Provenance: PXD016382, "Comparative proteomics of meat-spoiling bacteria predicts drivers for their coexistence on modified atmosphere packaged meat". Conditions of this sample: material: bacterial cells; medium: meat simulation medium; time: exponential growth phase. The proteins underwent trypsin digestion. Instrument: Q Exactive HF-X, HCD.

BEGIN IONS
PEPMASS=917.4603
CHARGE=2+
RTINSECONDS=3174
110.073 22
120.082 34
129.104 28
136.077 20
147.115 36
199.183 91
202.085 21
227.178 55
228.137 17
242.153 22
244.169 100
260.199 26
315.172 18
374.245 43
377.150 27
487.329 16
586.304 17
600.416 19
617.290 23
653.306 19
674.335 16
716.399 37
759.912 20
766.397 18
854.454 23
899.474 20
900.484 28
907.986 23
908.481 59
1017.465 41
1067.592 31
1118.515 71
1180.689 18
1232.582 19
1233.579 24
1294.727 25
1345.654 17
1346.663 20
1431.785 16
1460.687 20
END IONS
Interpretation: no peptide assigned
Measured neutral mass: 1832.906 Da